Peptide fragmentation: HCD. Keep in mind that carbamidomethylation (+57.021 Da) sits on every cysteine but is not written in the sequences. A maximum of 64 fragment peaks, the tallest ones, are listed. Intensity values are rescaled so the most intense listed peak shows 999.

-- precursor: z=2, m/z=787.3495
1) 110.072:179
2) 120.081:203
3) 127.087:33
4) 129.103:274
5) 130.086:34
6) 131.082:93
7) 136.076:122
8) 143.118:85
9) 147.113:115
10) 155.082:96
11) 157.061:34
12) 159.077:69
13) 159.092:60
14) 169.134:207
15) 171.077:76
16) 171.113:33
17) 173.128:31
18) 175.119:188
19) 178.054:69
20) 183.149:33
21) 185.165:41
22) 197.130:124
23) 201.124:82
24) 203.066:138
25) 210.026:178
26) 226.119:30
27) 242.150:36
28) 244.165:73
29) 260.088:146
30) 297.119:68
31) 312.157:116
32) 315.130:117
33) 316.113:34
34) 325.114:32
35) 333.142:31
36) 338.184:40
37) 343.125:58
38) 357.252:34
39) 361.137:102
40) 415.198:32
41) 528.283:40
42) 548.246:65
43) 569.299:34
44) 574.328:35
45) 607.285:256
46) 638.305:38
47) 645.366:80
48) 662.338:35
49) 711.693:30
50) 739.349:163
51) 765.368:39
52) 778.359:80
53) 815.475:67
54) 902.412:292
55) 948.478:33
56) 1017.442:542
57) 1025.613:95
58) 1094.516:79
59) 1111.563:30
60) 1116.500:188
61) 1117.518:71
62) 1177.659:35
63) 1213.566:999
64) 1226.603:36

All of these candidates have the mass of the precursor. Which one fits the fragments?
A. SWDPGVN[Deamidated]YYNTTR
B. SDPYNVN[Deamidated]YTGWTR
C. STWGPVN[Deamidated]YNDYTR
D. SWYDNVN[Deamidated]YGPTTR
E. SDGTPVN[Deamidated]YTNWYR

E, peptide SDGTPVN[Deamidated]YTNWYR. Matching b and y ions: 1 for A, 2 for B, 1 for C, 1 for D and 12 for E.

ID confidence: 0.99
Assignments: 131.08 GT-CO internal, 136.08 imm(Y), 159.08 GT internal, 159.09 imm(W), 169.13 PV-CO internal, 175.12 y1, 197.13 PV internal, 203.07 b2, 260.09 b3, 312.16 PVN[Deamidated] internal, 333.14 a4, 338.18 y2, 343.13 b4-H2O, 361.14 b4, 607.29 y9++, 638.31 y4, 739.35 y5, 902.41 y6, 1017.44 y7, 1116.50 y8, 1213.57 y9